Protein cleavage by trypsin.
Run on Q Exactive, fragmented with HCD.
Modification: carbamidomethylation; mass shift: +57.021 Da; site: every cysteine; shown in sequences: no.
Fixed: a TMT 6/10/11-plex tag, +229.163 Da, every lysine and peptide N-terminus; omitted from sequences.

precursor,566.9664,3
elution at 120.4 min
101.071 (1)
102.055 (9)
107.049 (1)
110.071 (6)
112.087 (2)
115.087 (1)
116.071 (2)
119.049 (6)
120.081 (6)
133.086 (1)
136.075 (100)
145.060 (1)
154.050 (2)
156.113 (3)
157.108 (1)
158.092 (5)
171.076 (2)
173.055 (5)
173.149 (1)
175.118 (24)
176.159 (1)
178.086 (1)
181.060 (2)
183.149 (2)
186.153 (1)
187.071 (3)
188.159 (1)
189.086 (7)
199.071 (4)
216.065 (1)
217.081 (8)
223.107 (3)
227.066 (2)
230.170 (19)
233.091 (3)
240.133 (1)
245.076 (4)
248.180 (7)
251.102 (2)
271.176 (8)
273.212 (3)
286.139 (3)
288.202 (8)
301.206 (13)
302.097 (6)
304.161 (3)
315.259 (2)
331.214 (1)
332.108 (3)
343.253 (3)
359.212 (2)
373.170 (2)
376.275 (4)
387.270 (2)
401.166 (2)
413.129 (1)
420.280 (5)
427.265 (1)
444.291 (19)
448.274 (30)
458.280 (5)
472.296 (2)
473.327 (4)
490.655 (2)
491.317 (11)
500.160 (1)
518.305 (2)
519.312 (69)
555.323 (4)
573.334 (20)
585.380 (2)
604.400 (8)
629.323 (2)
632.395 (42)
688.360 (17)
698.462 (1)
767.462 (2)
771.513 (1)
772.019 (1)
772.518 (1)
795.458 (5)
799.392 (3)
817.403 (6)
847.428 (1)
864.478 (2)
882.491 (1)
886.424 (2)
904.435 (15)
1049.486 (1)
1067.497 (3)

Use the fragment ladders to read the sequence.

The precursor at m/z 566.9664, charge 3+, has a neutral mass of 1697.877 Da.

The y series is read from the C-terminus and starts from water plus a proton (19.018):
y1 175.118: +156.100 = R
y2 288.202: +113.084 = L/I
y3 387.270: +99.068 = V
y4 444.291: +57.021 = G
y5 573.334: +129.043 = E
y6 688.360: +115.026 = D
y7 817.403: +129.043 = E
y8 904.435: +87.032 = S
y9 1067.497: +163.062 = Y
What is left from the last y ion to MH+: 631.39 = a gap (residues unknown)

b fragments, read from the N-terminus, starting with one proton (1.007):
b1 301.206: +300.199 = A with the terminal +229.16
b2 448.274: +147.068 = F
b3 519.312: +71.038 = A
b4 632.395: +113.083 = L/I
b5 795.458: +163.063 = Y
b6 882.491: +87.033 = S

Peptide match AFALYSEDEGVLR; calc. mass 1697.883 Da. The masses do not tell L from I, so that choice is not read from the ladders.

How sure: 0.99
Peak annotations:
  175.118 y1
  288.202 y2
  387.270 y3
  444.291 y4
  573.334 y5
  688.360 y6
  817.403 y7
  904.435 y8
  1067.497 y9
  301.206 b1
  448.274 b2
  519.312 b3
  632.395 b4
  795.458 b5
  882.491 b6
  157.108 y1-H2O
  158.092 y1-NH3
  271.176 y2-NH3
  427.265 y4-NH3
  555.323 y5-H2O
  799.392 y7-H2O
  886.424 y8-H2O
  1049.486 y9-H2O
  864.478 b6-H2O
  273.212 a1
  420.280 a2
  491.317 a3
  604.400 a4
  767.462 a5
  187.071 internal EG
  189.086 internal SE-CO
  199.071 internal SE-H2O
  217.081 internal SE
  223.107 internal YS-CO
  227.066 internal ED-H2O
  233.091 internal YS-H2O
  245.076 internal ED
  251.102 internal YS
  286.139 internal EGV
  302.097 internal DEG
  332.108 internal SED
  401.166 internal DEGV
  102.055 Imm-E
  112.087 Imm-R-NH3
  120.081 Imm-F
  136.075 Imm-Y
  230.170 intact tag